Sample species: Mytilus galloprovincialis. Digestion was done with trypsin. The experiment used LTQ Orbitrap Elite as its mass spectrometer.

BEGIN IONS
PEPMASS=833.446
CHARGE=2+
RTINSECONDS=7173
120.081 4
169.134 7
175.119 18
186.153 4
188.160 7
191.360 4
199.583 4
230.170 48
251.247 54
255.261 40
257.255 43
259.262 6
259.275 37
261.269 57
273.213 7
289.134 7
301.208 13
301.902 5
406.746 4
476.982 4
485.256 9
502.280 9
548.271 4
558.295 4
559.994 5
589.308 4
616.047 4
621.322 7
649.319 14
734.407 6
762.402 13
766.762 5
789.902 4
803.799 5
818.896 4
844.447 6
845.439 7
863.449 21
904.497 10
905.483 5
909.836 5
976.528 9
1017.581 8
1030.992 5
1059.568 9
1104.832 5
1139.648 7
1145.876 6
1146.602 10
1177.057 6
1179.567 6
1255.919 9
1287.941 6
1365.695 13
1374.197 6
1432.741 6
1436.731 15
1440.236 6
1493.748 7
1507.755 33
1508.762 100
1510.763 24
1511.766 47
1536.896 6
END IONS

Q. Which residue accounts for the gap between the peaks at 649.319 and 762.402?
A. gap=113.083; residue=leucine or isoleucine (L/I); residue mass=113.084

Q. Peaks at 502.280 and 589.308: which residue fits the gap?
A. Between the peaks lies a gap of 87.028, matching serine (S), for which the residue mass is 87.032.

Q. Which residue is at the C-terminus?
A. Arginine, symbol R.

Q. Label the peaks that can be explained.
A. {"175.119": "y1+ +R", "502.280": "y4+ +PVM", "589.308": "y5+ +S", "904.497": "y8+ +TLT", "1017.581": "y9+ +I", "1365.695": "y12+ +SC(+57.02)T", "301.208": "b1+ +(+229.16)-A", "548.271": "b3+ +SC(+57.02)", "649.319": "b4+ +T", "762.402": "b5+ +I", "863.449": "b6+ +T", "976.528": "b7+ +L", "289.134": "y2-NH3+", "485.256": "y4-NH3+", "845.439": "b6-H2O+", "1059.568": "b8-H2O+", "1146.602": "b9-H2O+", "273.213": "a1+", "621.322": "a4+", "734.407": "a5+", "230.170": "tag ion"}

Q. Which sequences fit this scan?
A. (+229.16)-ASC(+57.02)TITLTSPVMR
Estimated confidence: confident